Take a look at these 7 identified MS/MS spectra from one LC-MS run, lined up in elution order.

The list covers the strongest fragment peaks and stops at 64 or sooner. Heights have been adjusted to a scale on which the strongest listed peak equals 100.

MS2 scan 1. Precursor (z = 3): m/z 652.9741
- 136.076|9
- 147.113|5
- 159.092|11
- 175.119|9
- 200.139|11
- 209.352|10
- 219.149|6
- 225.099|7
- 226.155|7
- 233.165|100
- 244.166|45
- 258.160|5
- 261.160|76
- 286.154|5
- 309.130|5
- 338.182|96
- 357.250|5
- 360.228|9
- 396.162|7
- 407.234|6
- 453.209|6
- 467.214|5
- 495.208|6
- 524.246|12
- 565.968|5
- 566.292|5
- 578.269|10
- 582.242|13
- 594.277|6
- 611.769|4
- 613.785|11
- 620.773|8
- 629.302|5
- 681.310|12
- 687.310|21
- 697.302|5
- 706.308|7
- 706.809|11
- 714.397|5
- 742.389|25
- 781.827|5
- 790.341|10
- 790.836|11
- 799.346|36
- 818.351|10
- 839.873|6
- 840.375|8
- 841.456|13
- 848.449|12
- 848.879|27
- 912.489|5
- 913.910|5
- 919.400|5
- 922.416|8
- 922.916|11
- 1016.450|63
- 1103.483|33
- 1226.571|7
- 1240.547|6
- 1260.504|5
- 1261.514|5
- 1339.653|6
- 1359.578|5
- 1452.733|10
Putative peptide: LFVWGNHSPTMYADYR [0.99]
Modified residues: none
Elemental formula: C91H125N23O24S
Mass error: +0.8 ppm
Fragment ions:
- 136.076|9 immonium Y
- 147.113|5 ?
- 159.092|11 immonium W
- 175.119|9 y1+
- 200.139|11 ?
- 209.352|10 ?
- 219.149|6 ?
- 225.099|7 int. HS
- 226.155|7 ?
- 233.165|100 a2+
- 244.166|45 ?
- 258.160|5 int. VW-CO
- 261.160|76 b2+
- 286.154|5 int. VW
- 309.130|5 int. GNH
- 338.182|96 y2+
- 357.250|5 ?
- 360.228|9 b3+
- 396.162|7 int. TMY
- 407.234|6 ?
- 453.209|6 y3+
- 467.214|5 ?
- 495.208|6 int. WGNH
- 524.246|12 y4+
- 565.968|5 ?
- 566.292|5 ?
- 578.269|10 ?
- 582.242|13 ?
- 594.277|6 ?
- 611.769|4 y10-H2O++
- 613.785|11 ?
- 620.773|8 y10++
- 629.302|5 ?
- 681.310|12 ?
- 687.310|21 y5+
- 697.302|5 y12-H2O++
- 706.308|7 y12++
- 706.809|11 y12++ M+1
- 714.397|5 ?
- 742.389|25 ?
- 781.827|5 ?
- 790.341|10 y13-H2O++
- 790.836|11 y13-NH3++
- 799.346|36 y13++
- 818.351|10 y6+
- 839.873|6 y14-H2O++
- 840.375|8 y14-NH3++
- 841.456|13 ?
- 848.449|12 ?
- 848.879|27 y14++
- 912.489|5 ?
- 913.910|5 y15-NH3++
- 919.400|5 y7+
- 922.416|8 y15++
- 922.916|11 y15++ M+1
- 1016.450|63 y8+
- 1103.483|33 y9+
- 1226.571|7 ?
- 1240.547|6 y10+
- 1260.504|5 ?
- 1261.514|5 ?
- 1339.653|6 ?
- 1359.578|5 ?
- 1452.733|10 ?

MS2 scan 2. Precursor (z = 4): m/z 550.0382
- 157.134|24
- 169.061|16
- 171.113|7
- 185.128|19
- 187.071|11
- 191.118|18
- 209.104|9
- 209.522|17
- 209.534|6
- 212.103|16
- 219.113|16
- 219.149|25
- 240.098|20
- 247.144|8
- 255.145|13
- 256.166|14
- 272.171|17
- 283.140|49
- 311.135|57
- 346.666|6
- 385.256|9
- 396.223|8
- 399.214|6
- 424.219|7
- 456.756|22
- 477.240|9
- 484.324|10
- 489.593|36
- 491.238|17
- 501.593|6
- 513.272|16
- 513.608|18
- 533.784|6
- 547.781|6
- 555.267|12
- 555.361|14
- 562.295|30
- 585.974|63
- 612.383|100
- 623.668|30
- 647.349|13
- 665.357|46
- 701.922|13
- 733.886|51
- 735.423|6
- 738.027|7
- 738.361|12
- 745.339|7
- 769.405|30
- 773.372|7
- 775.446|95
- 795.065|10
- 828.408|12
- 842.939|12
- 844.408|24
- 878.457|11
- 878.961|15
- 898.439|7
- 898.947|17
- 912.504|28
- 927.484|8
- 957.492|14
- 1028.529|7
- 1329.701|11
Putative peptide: EGAALAFAHGFNVHYGAVIPR [0.99]
Modified residues: none
Elemental formula: C102H149N29O26
Mass error: +0.4 ppm
Fragment ions:
- 157.134|24 int. AL-CO
- 169.061|16 b2-H2O+
- 171.113|7 int. AV
- 185.128|19 int. AL
- 187.071|11 b2+
- 191.118|18 int. AF-CO
- 209.104|9 int. AH
- 209.522|17 ?
- 209.534|6 ?
- 212.103|16 ?
- 219.113|16 int. AF
- 219.149|25 ?
- 240.098|20 b3-H2O+
- 247.144|8 ?
- 255.145|13 y2-NH3+
- 256.166|14 int. AAL
- 272.171|17 y2+
- 283.140|49 ?
- 311.135|57 b4-H2O+
- 346.666|6 ?
- 385.256|9 y3+
- 396.223|8 ?
- 399.214|6 ?
- 424.219|7 b5-H2O+
- 456.756|22 y8++
- 477.240|9 ?
- 484.324|10 y4+
- 489.593|36 y13+++
- 491.238|17 ?
- 501.593|6 ?
- 513.272|16 b6+
- 513.608|18 ?
- 533.784|6 ?
- 547.781|6 ?
- 555.267|12 ?
- 555.361|14 y5+
- 562.295|30 y15+++
- 585.974|63 y16+++
- 612.383|100 y6+
- 623.668|30 y17+++
- 647.349|13 y18+++
- 665.357|46 y12++
- 701.922|13 ?
- 733.886|51 y13++
- 735.423|6 ?
- 738.027|7 ?
- 738.361|12 ?
- 745.339|7 ?
- 769.405|30 y14++
- 773.372|7 ?
- 775.446|95 y7+
- 795.065|10 ?
- 828.408|12 ?
- 842.939|12 y15++
- 844.408|24 ?
- 878.457|11 y16++
- 878.961|15 y16++ M+1
- 898.439|7 b18-NH3++
- 898.947|17 ?
- 912.504|28 y8+
- 927.484|8 ?
- 957.492|14 ?
- 1028.529|7 ?
- 1329.701|11 y12+

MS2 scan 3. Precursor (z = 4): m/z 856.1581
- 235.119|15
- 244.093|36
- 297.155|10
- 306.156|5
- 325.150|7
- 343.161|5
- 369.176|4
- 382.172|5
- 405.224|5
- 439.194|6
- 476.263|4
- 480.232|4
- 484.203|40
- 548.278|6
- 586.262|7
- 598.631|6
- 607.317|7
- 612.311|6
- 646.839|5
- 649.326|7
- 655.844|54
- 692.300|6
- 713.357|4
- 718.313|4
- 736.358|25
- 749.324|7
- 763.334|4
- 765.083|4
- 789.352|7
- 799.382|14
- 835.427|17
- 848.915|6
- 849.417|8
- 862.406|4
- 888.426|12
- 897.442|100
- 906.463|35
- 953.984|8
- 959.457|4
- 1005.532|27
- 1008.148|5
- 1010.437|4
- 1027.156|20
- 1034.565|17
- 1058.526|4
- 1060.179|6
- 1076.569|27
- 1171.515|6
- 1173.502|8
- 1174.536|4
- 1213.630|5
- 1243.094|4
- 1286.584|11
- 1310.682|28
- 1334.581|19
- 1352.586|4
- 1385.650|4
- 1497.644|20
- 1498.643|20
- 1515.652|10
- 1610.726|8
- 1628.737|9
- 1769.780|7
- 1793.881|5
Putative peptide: ENVGGFYVAHDYYIPVGDDPHAVAVSTGTNTR [0.99]
Modified residues: none
Elemental formula: C152H221N41O50
Mass error: +0.6 ppm
Fragment ions:
- 235.119|15 int. PH
- 244.093|36 b2+
- 297.155|10 ?
- 306.156|5 int. PHA
- 325.150|7 b3-H2O+
- 343.161|5 b3+
- 369.176|4 int. PVGD
- 382.172|5 b4-H2O+
- 405.224|5 int. PHAV
- 439.194|6 b5-H2O+
- 476.263|4 int. PHAVA
- 480.232|4 ?
- 484.203|40 int. PVGDD
- 548.278|6 y5+
- 586.262|7 b6-H2O+
- 598.631|6 y18+++
- 607.317|7 y12++
- 612.311|6 ?
- 646.839|5 y13-H2O++
- 649.326|7 y6+
- 655.844|54 y13++
- 692.300|6 ?
- 713.357|4 y14++
- 718.313|4 ?
- 736.358|25 y7+
- 749.324|7 b7-H2O+
- 763.334|4 ?
- 765.083|4 ?
- 789.352|7 ?
- 799.382|14 y16++
- 835.427|17 y8+
- 848.915|6 y17++
- 849.417|8 y17++ M+1
- 862.406|4 ?
- 888.426|12 ?
- 897.442|100 y18++
- 906.463|35 y9+
- 953.984|8 y19++
- 959.457|4 ?
- 1005.532|27 y10+
- 1008.148|5 y28+++
- 1010.437|4 ?
- 1027.156|20 y29+++
- 1034.565|17 ?
- 1058.526|4 ?
- 1060.179|6 y30+++
- 1076.569|27 y11+
- 1171.515|6 b11-H2O+
- 1173.502|8 ?
- 1174.536|4 ?
- 1213.630|5 y12+
- 1243.094|4 y23++
- 1286.584|11 ?
- 1310.682|28 y13+
- 1334.581|19 b12-H2O+
- 1352.586|4 b12+
- 1385.650|4 ?
- 1497.644|20 b13-H2O+
- 1498.643|20 b13-H2O+ M+1
- 1515.652|10 b13+
- 1610.726|8 b14-H2O+
- 1628.737|9 b14+
- 1769.780|7 ?
- 1793.881|5 y18+

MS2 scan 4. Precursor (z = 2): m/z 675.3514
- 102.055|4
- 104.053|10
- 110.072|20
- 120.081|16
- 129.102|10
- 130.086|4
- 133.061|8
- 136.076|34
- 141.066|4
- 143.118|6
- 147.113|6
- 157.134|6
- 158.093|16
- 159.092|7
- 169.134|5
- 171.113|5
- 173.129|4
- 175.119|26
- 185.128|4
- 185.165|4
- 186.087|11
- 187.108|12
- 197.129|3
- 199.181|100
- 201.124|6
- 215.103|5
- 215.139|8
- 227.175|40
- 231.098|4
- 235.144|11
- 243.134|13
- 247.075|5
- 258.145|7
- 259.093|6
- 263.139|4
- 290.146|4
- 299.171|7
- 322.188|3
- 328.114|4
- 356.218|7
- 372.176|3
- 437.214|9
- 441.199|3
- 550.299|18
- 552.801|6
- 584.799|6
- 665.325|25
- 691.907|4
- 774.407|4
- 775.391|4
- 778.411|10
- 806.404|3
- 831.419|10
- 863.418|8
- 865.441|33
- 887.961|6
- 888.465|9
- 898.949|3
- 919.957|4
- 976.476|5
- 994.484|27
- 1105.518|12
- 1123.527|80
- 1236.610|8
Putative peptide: IIEESIDLFDR [0.99]
Modified residues: none
Elemental formula: C60H96N14O21
Mass error: +0.6 ppm
Fragment ions:
- 102.055|4 immonium E
- 104.053|10 ?
- 110.072|20 ?
- 120.081|16 immonium F
- 129.102|10 ?
- 130.086|4 ?
- 133.061|8 ?
- 136.076|34 ?
- 141.066|4 ?
- 143.118|6 ?
- 147.113|6 ?
- 157.134|6 ?
- 158.093|16 y1-NH3+
- 159.092|7 ?
- 169.134|5 ?
- 171.113|5 ?
- 173.129|4 int. SI-CO
- 175.119|26 y1+
- 185.128|4 ?
- 185.165|4 ?
- 186.087|11 ?
- 187.108|12 ?
- 197.129|3 ?
- 199.181|100 a2+
- 201.124|6 int. SI
- 215.103|5 ?
- 215.139|8 int. IE-CO
- 227.175|40 b2+
- 231.098|4 int. EE-CO
- 235.144|11 ?
- 243.134|13 int. IE
- 247.075|5 ?
- 258.145|7 ?
- 259.093|6 int. EE
- 263.139|4 ?
- 290.146|4 y2+
- 299.171|7 ?
- 322.188|3 ?
- 328.114|4 ?
- 356.218|7 b3+
- 372.176|3 int. IEE
- 437.214|9 y3+
- 441.199|3 ?
- 550.299|18 y4+
- 552.801|6 ?
- 584.799|6 ?
- 665.325|25 y5+
- 691.907|4 ?
- 774.407|4 ?
- 775.391|4 ?
- 778.411|10 y6+
- 806.404|3 ?
- 831.419|10 ?
- 863.418|8 ?
- 865.441|33 y7+
- 887.961|6 ?
- 888.465|9 ?
- 898.949|3 ?
- 919.957|4 ?
- 976.476|5 y8-H2O+
- 994.484|27 y8+
- 1105.518|12 y9-H2O+
- 1123.527|80 y9+
- 1236.610|8 y10+

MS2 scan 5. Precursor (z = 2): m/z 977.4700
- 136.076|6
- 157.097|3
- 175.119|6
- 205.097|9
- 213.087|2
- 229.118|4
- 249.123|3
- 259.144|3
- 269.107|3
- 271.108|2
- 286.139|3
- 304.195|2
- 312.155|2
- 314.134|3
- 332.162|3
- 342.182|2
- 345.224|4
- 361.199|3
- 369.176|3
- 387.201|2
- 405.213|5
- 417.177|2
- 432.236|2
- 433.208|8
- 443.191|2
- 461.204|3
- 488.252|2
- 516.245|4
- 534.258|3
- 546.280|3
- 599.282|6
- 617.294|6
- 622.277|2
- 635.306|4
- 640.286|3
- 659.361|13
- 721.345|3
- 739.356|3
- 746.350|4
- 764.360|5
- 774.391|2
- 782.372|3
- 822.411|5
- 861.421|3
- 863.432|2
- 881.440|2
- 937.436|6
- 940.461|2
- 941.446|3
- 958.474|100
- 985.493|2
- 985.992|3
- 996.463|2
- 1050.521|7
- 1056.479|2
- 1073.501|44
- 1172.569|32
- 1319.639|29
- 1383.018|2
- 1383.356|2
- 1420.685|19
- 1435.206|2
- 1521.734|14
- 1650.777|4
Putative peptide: FGVETTFVDPSDLNAWR [0.99]
Modified residues: none
Elemental formula: C89H128N22O28
Mass error: -0.7 ppm
Fragment ions:
- 136.076|6 ?
- 157.097|3 int. GV
- 175.119|6 y1+
- 205.097|9 b2+
- 213.087|2 int. DP
- 229.118|4 int. VE
- 249.123|3 int. TF
- 259.144|3 ?
- 269.107|3 ?
- 271.108|2 ?
- 286.139|3 int. GVE
- 304.195|2 ?
- 312.155|2 int. VDP
- 314.134|3 ?
- 332.162|3 ?
- 342.182|2 ?
- 345.224|4 ?
- 361.199|3 y2+
- 369.176|3 ?
- 387.201|2 ?
- 405.213|5 a4+
- 417.177|2 ?
- 432.236|2 y3+
- 433.208|8 b4+
- 443.191|2 ?
- 461.204|3 ?
- 488.252|2 ?
- 516.245|4 b5-H2O+
- 534.258|3 b5+
- 546.280|3 y4+
- 599.282|6 ?
- 617.294|6 b6-H2O+
- 622.277|2 ?
- 635.306|4 b6+
- 640.286|3 ?
- 659.361|13 y5+
- 721.345|3 ?
- 739.356|3 ?
- 746.350|4 ?
- 764.360|5 b7-H2O+
- 774.391|2 y6+
- 782.372|3 b7+
- 822.411|5 ?
- 861.421|3 y7+
- 863.432|2 b8-H2O+
- 881.440|2 b8+
- 937.436|6 ?
- 940.461|2 y8-H2O+
- 941.446|3 y8-NH3+
- 958.474|100 y8+
- 985.493|2 ?
- 985.992|3 ?
- 996.463|2 b9+
- 1050.521|7 ?
- 1056.479|2 y9-NH3+
- 1073.501|44 y9+
- 1172.569|32 y10+
- 1319.639|29 y11+
- 1383.018|2 ?
- 1383.356|2 ?
- 1420.685|19 y12+
- 1435.206|2 ?
- 1521.734|14 y13+
- 1650.777|4 y14+

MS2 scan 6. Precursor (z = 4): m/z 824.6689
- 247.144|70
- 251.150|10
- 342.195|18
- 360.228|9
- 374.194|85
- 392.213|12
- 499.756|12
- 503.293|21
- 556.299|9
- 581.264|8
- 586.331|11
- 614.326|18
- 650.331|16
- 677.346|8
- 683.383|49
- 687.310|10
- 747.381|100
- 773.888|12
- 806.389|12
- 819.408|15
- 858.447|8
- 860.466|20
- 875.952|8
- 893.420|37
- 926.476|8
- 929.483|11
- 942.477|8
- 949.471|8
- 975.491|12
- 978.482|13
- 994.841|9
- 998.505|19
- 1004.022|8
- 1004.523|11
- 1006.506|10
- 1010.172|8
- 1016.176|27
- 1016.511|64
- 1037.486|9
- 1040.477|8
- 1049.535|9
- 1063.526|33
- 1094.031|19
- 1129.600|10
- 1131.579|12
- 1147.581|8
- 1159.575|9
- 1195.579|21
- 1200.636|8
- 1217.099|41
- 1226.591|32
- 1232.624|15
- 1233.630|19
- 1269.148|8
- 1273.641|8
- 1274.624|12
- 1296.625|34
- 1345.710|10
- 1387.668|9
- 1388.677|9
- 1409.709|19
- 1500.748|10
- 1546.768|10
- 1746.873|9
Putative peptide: RAVEGTPFASLAEQMTGPLIYGISEDAVSSAK [0.90]
Modified residues: none
Elemental formula: C144H231N37O49S
Mass error: +0.7 ppm
Fragment ions:
- 247.144|70 ?
- 251.150|10 ?
- 342.195|18 ?
- 360.228|9 ?
- 374.194|85 ?
- 392.213|12 y4+
- 499.756|12 b10-H2O++
- 503.293|21 ?
- 556.299|9 b11-H2O++
- 581.264|8 ?
- 586.331|11 a6+
- 614.326|18 b6+
- 650.331|16 ?
- 677.346|8 y7+
- 683.383|49 ?
- 687.310|10 ?
- 747.381|100 ?
- 773.888|12 ?
- 806.389|12 y8+
- 819.408|15 ?
- 858.447|8 b8+
- 860.466|20 ?
- 875.952|8 ?
- 893.420|37 y9+
- 926.476|8 ?
- 929.483|11 b9+
- 942.477|8 ?
- 949.471|8 ?
- 975.491|12 ?
- 978.482|13 ?
- 994.841|9 ?
- 998.505|19 b10-H2O+
- 1004.022|8 ?
- 1004.523|11 ?
- 1006.506|10 y10+
- 1010.172|8 ?
- 1016.176|27 ?
- 1016.511|64 b10+
- 1037.486|9 ?
- 1040.477|8 ?
- 1049.535|9 ?
- 1063.526|33 y11+
- 1094.031|19 ?
- 1129.600|10 b11+
- 1131.579|12 y22-H2O++
- 1147.581|8 ?
- 1159.575|9 ?
- 1195.579|21 ?
- 1200.636|8 b12+
- 1217.099|41 ?
- 1226.591|32 y12+
- 1232.624|15 ?
- 1233.630|19 ?
- 1269.148|8 ?
- 1273.641|8 ?
- 1274.624|12 ?
- 1296.625|34 ?
- 1345.710|10 ?
- 1387.668|9 ?
- 1388.677|9 ?
- 1409.709|19 ?
- 1500.748|10 ?
- 1546.768|10 ?
- 1746.873|9 ?

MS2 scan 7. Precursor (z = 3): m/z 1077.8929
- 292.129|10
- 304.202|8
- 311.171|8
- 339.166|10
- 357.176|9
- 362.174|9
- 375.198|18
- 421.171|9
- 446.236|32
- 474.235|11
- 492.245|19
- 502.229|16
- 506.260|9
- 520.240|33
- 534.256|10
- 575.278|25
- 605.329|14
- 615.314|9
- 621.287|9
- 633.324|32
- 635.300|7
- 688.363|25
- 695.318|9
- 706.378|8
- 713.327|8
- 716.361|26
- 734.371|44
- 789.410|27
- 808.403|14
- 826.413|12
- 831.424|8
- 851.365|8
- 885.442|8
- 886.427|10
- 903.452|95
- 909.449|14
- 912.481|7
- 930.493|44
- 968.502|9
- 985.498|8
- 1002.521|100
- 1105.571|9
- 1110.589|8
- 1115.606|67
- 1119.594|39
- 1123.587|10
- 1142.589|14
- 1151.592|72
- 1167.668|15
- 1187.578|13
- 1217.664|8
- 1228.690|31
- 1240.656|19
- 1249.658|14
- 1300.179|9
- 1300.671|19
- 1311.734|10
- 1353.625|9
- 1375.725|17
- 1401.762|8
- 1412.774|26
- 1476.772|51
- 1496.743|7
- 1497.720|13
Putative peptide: EVAGYITPVPGGVGPM[Oxidation]TITM[Oxidation]LLVNTLEAAER [0.99]
Modified residues: oxidation on M16 and oxidation on M20
Elemental formula: C142H235N35O46S2
Mass error: +0.1 ppm
Fragment ions:
- 292.129|10 int. AGY
- 304.202|8 ?
- 311.171|8 int. VPGG
- 339.166|10 b4-H2O+
- 357.176|9 b4+
- 362.174|9 int. M[Oxidation]TI
- 375.198|18 y3+
- 421.171|9 ?
- 446.236|32 y4+
- 474.235|11 ?
- 492.245|19 a5+
- 502.229|16 b5-H2O+
- 506.260|9 ?
- 520.240|33 b5+
- 534.256|10 ?
- 575.278|25 y5+
- 605.329|14 a6+
- 615.314|9 b6-H2O+
- 621.287|9 ?
- 633.324|32 b6+
- 635.300|7 ?
- 688.363|25 y6+
- 695.318|9 ?
- 706.378|8 a7+
- 713.327|8 ?
- 716.361|26 b7-H2O+
- 734.371|44 b7+
- 789.410|27 y7+
- 808.403|14 ?
- 826.413|12 ?
- 831.424|8 b8+
- 851.365|8 ?
- 885.442|8 y8-H2O+
- 886.427|10 y8-NH3+
- 903.452|95 y8+
- 909.449|14 ?
- 912.481|7 b9-H2O+
- 930.493|44 b9+
- 968.502|9 ?
- 985.498|8 y9-NH3+
- 1002.521|100 y9+
- 1105.571|9 ?
- 1110.589|8 ?
- 1115.606|67 y10+
- 1119.594|39 y22-CH4SO++
- 1123.587|10 b12-H2O+
- 1142.589|14 y22-H2O++
- 1151.592|72 y22++
- 1167.668|15 ?
- 1187.578|13 ?
- 1217.664|8 ?
- 1228.690|31 y11+
- 1240.656|19 b13+
- 1249.658|14 y24++
- 1300.179|9 y25++
- 1300.671|19 y25++ M+1
- 1311.734|10 y12-CH4SO+
- 1353.625|9 ?
- 1375.725|17 y12+
- 1401.762|8 ?
- 1412.774|26 y13-CH4SO+
- 1476.772|51 y13+
- 1496.743|7 ?
- 1497.720|13 ?

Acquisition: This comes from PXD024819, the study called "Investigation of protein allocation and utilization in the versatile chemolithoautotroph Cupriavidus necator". Species: Cupriavidus necator H16. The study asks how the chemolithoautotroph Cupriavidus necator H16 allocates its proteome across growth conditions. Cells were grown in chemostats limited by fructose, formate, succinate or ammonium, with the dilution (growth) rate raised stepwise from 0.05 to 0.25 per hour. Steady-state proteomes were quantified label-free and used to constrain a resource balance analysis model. Sample details: strain: H16 (DSM 428); genome: GCA_000009285.2; material: whole cells; setting: chemostat steady state; medium: minimal medium, ammonium limitation (fructose carbon source); dilution rate: 0.20 per hour. Protease: trypsin. Instrument: Q Exactive HF, HCD.